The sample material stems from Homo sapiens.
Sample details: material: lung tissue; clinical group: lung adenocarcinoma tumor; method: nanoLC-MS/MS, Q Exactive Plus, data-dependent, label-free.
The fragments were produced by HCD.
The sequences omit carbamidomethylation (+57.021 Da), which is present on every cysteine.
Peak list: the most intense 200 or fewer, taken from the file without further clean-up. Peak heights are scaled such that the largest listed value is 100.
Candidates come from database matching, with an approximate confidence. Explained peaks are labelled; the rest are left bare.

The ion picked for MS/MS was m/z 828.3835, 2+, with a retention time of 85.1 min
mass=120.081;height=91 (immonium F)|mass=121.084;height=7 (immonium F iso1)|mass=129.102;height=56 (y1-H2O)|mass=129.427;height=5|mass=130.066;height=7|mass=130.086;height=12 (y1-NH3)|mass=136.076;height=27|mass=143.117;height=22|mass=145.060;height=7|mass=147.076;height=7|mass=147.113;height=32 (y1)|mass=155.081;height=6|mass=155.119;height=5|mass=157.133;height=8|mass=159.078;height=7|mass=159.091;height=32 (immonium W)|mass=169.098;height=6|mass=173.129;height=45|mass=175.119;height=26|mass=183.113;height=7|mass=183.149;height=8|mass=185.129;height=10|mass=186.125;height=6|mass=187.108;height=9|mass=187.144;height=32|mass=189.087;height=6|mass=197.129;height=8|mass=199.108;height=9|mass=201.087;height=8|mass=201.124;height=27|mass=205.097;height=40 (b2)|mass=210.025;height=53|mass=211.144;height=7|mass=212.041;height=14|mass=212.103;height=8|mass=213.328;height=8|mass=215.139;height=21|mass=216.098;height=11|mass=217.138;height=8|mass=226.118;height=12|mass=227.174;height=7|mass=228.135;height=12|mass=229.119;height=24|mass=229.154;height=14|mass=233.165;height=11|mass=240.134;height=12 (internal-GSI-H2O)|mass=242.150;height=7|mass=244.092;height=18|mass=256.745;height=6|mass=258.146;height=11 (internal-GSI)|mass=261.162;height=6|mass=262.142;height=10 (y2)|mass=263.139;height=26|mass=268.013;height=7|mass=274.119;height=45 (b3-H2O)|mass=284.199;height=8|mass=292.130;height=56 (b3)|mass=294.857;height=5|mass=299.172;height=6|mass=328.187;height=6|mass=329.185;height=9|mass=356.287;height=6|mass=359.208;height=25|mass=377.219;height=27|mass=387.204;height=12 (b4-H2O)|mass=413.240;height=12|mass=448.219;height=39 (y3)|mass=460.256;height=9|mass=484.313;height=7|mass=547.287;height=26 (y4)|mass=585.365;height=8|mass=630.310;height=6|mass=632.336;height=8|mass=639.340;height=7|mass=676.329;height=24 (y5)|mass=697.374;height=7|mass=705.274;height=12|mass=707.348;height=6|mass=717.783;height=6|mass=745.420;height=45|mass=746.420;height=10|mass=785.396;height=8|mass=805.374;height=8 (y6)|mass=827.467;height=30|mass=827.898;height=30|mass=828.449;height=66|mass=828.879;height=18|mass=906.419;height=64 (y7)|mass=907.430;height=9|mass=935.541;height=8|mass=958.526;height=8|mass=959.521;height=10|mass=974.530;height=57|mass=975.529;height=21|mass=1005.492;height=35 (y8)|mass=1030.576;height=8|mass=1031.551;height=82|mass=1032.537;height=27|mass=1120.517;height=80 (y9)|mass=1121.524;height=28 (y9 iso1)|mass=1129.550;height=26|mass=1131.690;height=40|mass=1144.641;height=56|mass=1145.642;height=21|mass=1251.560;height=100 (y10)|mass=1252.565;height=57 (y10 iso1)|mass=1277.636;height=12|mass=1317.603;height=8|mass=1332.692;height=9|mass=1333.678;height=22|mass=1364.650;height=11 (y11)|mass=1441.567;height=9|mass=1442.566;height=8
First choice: FGSIMDVTEEVWDK, probability 0.80; alternatively FGSLMDVTEEVWDK, probability 0.15
Mass alone cannot separate the I and L versions.